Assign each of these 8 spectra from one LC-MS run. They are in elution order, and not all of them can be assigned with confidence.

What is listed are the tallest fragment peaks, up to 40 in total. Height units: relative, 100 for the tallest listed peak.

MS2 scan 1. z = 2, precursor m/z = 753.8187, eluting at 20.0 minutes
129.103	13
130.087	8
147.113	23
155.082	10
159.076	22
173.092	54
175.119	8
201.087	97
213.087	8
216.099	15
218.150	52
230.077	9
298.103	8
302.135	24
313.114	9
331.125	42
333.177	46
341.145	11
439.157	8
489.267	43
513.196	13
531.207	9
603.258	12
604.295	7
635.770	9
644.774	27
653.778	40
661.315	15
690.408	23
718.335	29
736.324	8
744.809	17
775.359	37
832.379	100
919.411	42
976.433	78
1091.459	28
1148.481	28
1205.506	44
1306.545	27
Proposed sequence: AETGGDGSGGGGN(+0.98)GVDAK
ID confidence: confident
Lower-ranked matches: nothing close
Mods: deamidation on N13
Elemental formula: C57H91N19O29
Theoretical neutral mass: 1505.6230 Da
Explained intensity: 92%
Protein match: NAD(P)-binding domain-containing protein (Esi_0120_0054, D7FIH3)
Peak labels:
mz,ion
129.103,y1-H2O
130.087,y1-NH3
147.113,y1
159.076,TG internal
173.092,a2
201.087,b2
216.099,TGG internal
218.150,y2
230.077,GGD internal
302.135,b3
331.125,TGGD internal
333.177,y3
341.145,b4-H2O
489.267,y5
513.196,b6-H2O
531.207,b6
603.258,y15++
604.295,y6
644.774,y16-H2O++
653.778,y16++
661.315,y7
718.335,y8
744.809,parent-H2O++
775.359,y9
832.379,y10
919.411,y11
976.433,y12
1091.459,y13
1148.481,y14
1205.506,y15
1306.545,y16

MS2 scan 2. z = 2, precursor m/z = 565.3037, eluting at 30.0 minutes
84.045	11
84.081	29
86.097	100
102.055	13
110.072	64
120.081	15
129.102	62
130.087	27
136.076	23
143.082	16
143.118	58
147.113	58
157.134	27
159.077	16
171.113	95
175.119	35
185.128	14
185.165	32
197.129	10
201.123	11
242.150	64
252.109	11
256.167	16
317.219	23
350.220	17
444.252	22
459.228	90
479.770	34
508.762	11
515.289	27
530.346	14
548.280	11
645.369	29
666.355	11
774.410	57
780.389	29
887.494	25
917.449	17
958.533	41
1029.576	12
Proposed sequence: LVHNYAN(+0.98)GLK
ID confidence: probable
Lower-ranked matches: nothing close
Mods: deamidation on N7
Elemental formula: C51H80N14O15
Theoretical neutral mass: 1128.5928 Da
Explained intensity: 46%
Peak labels:
mz,ion
84.081,imm. K-NH3
86.097,imm. L/I
110.072,imm. H
129.102,y1-H2O
130.087,y1-NH3
136.076,imm. Y
147.113,y1
185.165,a2
317.219,y3
350.220,b3
459.228,y8++
508.762,y9++
780.389,y7
917.449,y8

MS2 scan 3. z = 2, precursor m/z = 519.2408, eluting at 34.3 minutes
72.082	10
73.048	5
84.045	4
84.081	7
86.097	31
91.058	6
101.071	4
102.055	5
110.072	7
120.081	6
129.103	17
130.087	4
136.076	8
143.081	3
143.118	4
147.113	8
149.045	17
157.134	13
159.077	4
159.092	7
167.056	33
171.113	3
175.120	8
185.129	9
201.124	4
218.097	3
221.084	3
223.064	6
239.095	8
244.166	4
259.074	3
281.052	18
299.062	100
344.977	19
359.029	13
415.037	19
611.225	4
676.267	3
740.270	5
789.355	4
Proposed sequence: ALLEDC(+71.04)M(+15.99)R
ID confidence: possible
Lower-ranked matches: nothing close
Peak labels:
mz,ion
84.045,imm. E-H2O
86.097,imm. L/I
102.055,imm. E
157.134,a2
175.120,y1
185.129,b2
611.225,y4
676.267,y5-CH4SO
740.270,y5
789.355,y6-CH4SO

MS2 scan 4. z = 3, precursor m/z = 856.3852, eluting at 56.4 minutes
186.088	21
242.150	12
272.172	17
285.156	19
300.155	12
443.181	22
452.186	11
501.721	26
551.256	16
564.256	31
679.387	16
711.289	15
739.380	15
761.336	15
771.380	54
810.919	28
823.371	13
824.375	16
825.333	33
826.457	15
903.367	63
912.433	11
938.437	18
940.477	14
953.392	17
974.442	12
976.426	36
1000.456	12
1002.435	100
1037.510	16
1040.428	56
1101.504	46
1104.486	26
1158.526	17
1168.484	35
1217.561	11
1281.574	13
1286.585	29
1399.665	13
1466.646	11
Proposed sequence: RM(+15.99)DYYSAVVGQLQSQNMGGM(+31.99)QR
ID confidence: unlikely
Lower-ranked matches: RM(+15.99)DYYSAVVGQLQSQNM(+31.99)GGMQR - unlikely
Same sequence; the site is what is uncertain.
Peak labels (first sequence):
mz,ion
186.088,GQ internal
242.150,QL internal
285.156,VGQ internal
443.181,b7-H2O++
452.186,b7++
501.721,b8++
551.256,b9++
711.289,y6
825.333,y7
903.367,b7
938.437,b8-CH4SO
953.392,y8
974.442,a8
1002.435,b8
1037.510,b9-CH4SO
1040.428,y9
1101.504,b9
1158.526,b10
1168.484,y10
1281.574,y11
1286.585,b11
1399.665,b12
1466.646,y13

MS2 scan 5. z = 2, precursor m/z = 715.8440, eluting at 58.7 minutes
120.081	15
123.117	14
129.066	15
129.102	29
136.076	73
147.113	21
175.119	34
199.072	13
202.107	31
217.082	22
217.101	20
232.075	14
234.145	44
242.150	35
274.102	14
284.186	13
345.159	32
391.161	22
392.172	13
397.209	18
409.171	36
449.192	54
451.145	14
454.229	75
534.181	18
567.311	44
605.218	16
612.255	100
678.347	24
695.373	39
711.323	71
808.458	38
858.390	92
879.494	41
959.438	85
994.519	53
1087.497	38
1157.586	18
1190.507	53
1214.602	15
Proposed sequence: TN(+0.98)GYDAIQIGYSK
ID confidence: confident
Lower-ranked matches: nothing close
Mods: deamidation on N2
Elemental formula: C63H95N15O23
Theoretical neutral mass: 1429.6725 Da
Explained intensity: 53%
Protein match: Large ribosomal subunit protein uL3c (rpl3, D1J752)
Peak labels:
mz,ion
129.102,y1-H2O
136.076,imm. Y
147.113,y1
199.072,b2-H2O
217.082,b2
234.145,y2
242.150,IQ internal
274.102,b3
397.209,y3
451.145,N(+0.98)GYD internal
454.229,y4
534.181,b5-H2O
567.311,y5
605.218,b6-H2O
678.347,y6-NH3
695.373,y6
808.458,y7
879.494,y8
959.438,b9-H2O
994.519,y9
1157.586,y10
1214.602,y11

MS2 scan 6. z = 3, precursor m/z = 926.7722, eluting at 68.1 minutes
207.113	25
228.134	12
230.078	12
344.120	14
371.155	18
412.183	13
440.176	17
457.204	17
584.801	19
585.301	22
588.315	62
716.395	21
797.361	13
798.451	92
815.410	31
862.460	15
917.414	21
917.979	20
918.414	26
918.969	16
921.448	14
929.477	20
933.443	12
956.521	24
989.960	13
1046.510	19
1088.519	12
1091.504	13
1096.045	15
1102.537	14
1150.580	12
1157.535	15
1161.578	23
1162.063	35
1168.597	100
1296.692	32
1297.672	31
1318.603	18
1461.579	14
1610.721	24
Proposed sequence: no reliable match

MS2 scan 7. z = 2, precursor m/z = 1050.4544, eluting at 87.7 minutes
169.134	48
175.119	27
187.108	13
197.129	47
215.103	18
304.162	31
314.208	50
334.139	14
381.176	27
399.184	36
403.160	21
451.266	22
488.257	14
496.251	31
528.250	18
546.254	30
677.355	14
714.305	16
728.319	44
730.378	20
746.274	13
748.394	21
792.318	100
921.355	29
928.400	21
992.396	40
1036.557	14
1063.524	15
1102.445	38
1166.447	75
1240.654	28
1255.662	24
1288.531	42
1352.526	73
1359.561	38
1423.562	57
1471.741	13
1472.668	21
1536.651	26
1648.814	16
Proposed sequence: DVTTFLAWC(+71.04)AEPEM(+15.99)DER
ID confidence: probable
Lower-ranked matches: nothing close
Mods: propionamide on C9 and oxidation on M14
Elemental formula: C90H134N22O32S2
Theoretical neutral mass: 2098.8976 Da
Explained intensity: 64%
Protein match: Ubiquinol cytochrome c reductase cytochrome c1 prec (ISS) (QCR, D7FVX8)
Peak labels:
mz,ion
175.119,y1
187.108,a2
215.103,b2
304.162,y2
399.184,b4-H2O
546.254,b5-H2O
677.355,b6
728.319,y6-CH4SO
730.378,b7-H2O
748.394,b7
792.318,y6
921.355,y7
928.400,y8-CH4SO
992.396,y8
1102.445,y9-CH4SO
1166.447,y9
1288.531,y10-CH4SO
1352.526,y10
1359.561,y11-CH4SO
1423.562,y11
1536.651,y12

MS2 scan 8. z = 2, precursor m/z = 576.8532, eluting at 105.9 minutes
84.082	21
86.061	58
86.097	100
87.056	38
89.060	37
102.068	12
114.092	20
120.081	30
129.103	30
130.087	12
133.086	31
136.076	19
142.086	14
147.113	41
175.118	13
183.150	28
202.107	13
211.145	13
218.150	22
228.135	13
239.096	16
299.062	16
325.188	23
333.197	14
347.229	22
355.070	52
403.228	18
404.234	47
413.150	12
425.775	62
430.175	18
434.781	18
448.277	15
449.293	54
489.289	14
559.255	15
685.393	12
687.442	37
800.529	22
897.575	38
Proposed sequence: (+27.99)-LNPLNILTVK
ID confidence: probable
Lower-ranked matches: nothing close
Mods: formylation on the N-terminus
Elemental formula: C53H93N13O15
Theoretical neutral mass: 1151.6914 Da
Explained intensity: 45%
Protein match: NAD(P)-binding domain-containing protein (Esi_0120_0054, D7FIH3)
Peak labels:
mz,ion
84.082,imm. K-NH3
86.097,imm. L/I
87.056,imm. N
114.092,a1
129.103,y1-H2O
130.087,y1-NH3
142.086,b1
147.113,y1
228.135,a2
325.188,a3
347.229,y3
449.293,y8++
687.442,y6
800.529,y7
897.575,y8

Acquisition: The origin of the sample is Ectocarpus siliculosus. The study surveys histone post-translational modifications in the brown alga Ectocarpus by mass spectrometry of gel-purified histones. It combines this census with ChIP-seq and RNA-seq of sporophyte and gametophyte generations to relate histone marks to generation-biased gene expression. The deposited runs are identification runs. The proteins were cleaved with trypsin. Measured on Q Exactive HF-X (HCD).